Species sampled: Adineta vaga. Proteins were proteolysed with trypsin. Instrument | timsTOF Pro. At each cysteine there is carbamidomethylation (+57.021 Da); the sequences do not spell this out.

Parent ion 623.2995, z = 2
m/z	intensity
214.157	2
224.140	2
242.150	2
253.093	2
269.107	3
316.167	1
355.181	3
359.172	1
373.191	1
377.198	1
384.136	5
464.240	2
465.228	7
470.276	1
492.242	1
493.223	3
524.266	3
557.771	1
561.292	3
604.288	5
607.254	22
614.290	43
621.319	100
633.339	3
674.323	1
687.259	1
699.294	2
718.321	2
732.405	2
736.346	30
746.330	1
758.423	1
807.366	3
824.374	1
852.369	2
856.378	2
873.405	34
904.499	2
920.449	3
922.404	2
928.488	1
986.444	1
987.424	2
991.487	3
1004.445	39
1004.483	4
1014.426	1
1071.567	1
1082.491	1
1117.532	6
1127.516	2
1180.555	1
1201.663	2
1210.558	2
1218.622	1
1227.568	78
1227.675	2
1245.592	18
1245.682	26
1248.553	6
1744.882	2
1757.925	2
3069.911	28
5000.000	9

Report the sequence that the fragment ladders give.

The precursor appears at m/z 623.2995 with charge 2+; its neutral mass is 1244.584 Da.

y ladder from the C-terminus, baseline water + proton = 19.018:
y ion 377.198: +358.180 = residues left unassigned
y ion 524.266: +147.068 = F
y ion 621.319: +97.053 = P
y ion 736.346: +115.027 = D
y ion 873.405: +137.059 = H
y ion 1004.445: +131.040 = M
y ion 1117.532: +113.087 = L/I
From the last y ion to the whole peptide (MH+): 128.06 = Q

b series | from N-terminus | start H+ (1.007):
b2 242.150: +241.143 = a gap that could be L/I + Q
b3 373.191: +131.041 = M

So far the sequence reads QLMHDPF(358.180 Da), with masses in place of the unread parts. L is written for L/I.

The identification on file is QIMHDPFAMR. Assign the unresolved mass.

AMR weighs 358.179, for the gap of 358.180.
Calculated mass 1244.579 Da; observed 1244.584 Da.

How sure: very high, 99%
Fragment matches: a2 = 214.16 | b2-H2O = 224.14 | b2 = 242.15 | HD internal = 253.09 | MH internal = 269.11 | PFA internal = 316.17 | b3-H2O = 355.18 | b3 = 373.19 | y3 = 377.20 | MHD internal = 384.14 | b4-H2O = 492.24 | b4-NH3 = 493.22 | y4 = 524.27 | y5-NH3 = 604.29 | parent-H2O 2+ = 614.29 | y5 = 621.32 | y6 = 736.35 | b7-NH3 = 852.37 | y7-NH3 = 856.38 | y7 = 873.41 | y8-H2O = 986.44 | y8-NH3 = 987.42 | y8 = 1004.45 | y9 = 1117.53 | parent = 1245.59